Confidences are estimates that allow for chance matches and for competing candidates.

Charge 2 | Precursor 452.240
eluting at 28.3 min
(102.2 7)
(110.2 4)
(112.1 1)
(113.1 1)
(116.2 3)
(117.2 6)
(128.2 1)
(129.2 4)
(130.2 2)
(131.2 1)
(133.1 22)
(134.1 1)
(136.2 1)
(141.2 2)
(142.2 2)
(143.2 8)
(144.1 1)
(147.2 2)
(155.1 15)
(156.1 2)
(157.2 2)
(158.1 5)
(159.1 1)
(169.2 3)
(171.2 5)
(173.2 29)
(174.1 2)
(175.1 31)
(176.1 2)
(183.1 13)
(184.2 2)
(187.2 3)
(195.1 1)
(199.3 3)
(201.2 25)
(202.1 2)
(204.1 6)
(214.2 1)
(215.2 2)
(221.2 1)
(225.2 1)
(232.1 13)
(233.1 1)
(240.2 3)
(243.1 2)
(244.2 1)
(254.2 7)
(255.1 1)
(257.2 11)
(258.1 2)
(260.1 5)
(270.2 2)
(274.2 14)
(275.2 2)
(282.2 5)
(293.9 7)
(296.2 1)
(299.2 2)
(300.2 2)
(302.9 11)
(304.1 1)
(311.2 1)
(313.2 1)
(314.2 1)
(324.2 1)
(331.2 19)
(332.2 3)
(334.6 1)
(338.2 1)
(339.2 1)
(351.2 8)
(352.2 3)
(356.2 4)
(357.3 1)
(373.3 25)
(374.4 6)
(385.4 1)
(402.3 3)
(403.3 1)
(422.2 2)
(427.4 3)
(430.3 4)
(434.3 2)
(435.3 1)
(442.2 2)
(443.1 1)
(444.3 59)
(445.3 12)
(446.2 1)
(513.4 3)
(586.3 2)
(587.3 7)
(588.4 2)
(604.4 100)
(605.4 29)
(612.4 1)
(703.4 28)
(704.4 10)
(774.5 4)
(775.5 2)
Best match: EAVC(+57.02)AVVR [very strong]
Modifications: carbamidomethylation on C4
Chemical formula: C37H66N12O12S
Calculated monoisotopic mass: 902.4644 Da
Taxon: Trypanosoma brucei
Neutral mass: 902.465 Da
Explained peaks: 102.2 is a1, 173.2 is a2, 175.1 is y1, 183.1 is b2-H2O, 201.2 is b2, 257.2 is y2-NH3, 274.2 is y2, 282.2 is b3-H2O, 302.9 is y5 2+, 373.3 is y3, 374.4 is y3 isotope, 427.4 is y4-NH3, 444.3 is y4, 445.3 is y4 isotope, 513.4 is b5-H2O, 587.3 is y5-NH3, 588.4 is y5-NH3 isotope, 604.4 is y5, 605.4 is y5 isotope, 703.4 is y6, 704.4 is y6 isotope, 774.5 is y7, 775.5 is y7 isotope

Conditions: Sample from Trypanosoma brucei. The study asks how the organizer protein RESC14 shapes protein interactions within the RNA editing substrate binding complex in Trypanosoma brucei mitochondria. RESC6 and RESC8 were TurboID-tagged in a RESC14 RNAi background, biotinylated mitochondrial proteins were pulled down with streptavidin, and the parental 29-13 cells served as the negative control. Digestion protease: trypsin. Spectra were acquired by HCD fragmentation; the instrument was Orbitrap Fusion Lumos. MS2 resolution: low (0.5 m/z tolerance).